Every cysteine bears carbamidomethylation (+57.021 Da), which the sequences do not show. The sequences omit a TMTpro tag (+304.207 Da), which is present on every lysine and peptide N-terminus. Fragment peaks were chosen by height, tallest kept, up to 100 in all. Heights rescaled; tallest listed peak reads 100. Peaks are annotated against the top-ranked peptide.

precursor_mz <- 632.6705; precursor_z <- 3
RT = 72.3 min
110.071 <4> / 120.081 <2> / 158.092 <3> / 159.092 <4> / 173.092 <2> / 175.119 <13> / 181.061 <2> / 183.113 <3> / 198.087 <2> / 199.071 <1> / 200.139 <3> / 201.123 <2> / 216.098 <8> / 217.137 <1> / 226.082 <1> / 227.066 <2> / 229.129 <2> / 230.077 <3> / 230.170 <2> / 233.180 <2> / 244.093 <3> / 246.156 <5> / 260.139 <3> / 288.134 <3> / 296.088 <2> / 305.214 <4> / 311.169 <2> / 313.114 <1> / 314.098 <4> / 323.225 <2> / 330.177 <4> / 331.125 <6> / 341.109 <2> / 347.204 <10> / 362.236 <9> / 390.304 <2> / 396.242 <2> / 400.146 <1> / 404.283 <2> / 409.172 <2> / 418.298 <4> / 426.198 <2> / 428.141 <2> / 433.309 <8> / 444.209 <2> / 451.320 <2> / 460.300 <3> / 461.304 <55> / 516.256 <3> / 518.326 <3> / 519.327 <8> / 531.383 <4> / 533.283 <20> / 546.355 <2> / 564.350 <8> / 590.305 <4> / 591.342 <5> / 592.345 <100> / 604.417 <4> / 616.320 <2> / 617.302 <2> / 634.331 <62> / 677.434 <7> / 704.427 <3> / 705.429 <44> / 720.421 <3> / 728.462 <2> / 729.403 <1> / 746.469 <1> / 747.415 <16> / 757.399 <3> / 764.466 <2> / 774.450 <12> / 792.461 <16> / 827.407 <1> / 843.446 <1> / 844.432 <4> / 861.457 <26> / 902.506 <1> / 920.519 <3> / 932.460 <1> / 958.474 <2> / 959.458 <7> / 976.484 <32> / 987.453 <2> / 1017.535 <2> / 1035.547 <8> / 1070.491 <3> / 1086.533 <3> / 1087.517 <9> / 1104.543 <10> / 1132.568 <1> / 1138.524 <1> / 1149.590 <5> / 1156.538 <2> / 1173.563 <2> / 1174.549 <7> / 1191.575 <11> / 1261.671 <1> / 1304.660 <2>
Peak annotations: y1-NH3 at 158.092, immonium W at 159.092, int. TA at 173.092, y1 at 175.119, int. LS-H2O at 183.113, int. SQ-H2O at 198.087, int. LS at 201.123, int. SQ at 216.098, y2-NH3 at 229.129, int. DN at 230.077, int. QD at 244.093, y2 at 246.156, int. TW-CO at 260.139, int. TW at 288.134, intact tag at 305.214, int. SQD-H2O at 313.114, y3-NH3 at 330.177, int. SQD at 331.125, y3 at 347.204, b1 at 362.236, a2 at 433.309, int. LSQD at 444.209, b2 at 461.304, y4-NH3 at 516.256, y4 at 533.283, a3 at 564.350, b3 at 592.345, y5-H2O at 616.320, y5-NH3 at 617.302, y5 at 634.331, a4 at 677.434, b4 at 705.429, y6-H2O at 729.403, y6 at 747.415, a5 at 764.466, b5-H2O at 774.450, b5 at 792.461, y7-H2O at 843.446, y7-NH3 at 844.432, y7 at 861.457, b6-H2O at 902.506, b6 at 920.519, y8-H2O at 958.474, y8-NH3 at 959.458, y8 at 976.484, b7-H2O at 1017.535, b7 at 1035.547, y9-H2O at 1086.533, y9-NH3 at 1087.517, y9 at 1104.543, b8-NH3 at 1132.568, b8 at 1149.590, y10-H2O at 1173.563, y10-NH3 at 1174.549, y10 at 1191.575, y11 at 1304.660
Putative peptide: GVMLSQDNITWTAR
Match confidence: 0.99
Modifications: only the fixed ones
Monoisotopic mass: 1894.9896 Da
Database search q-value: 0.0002
Species: Rattus norvegicus
Neutral mass: 1894.990 Da

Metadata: This sample is of Rattus norvegicus origin. Enzymatic digestion was performed using trypsin. The instrument in this experiment was Q Exactive HF.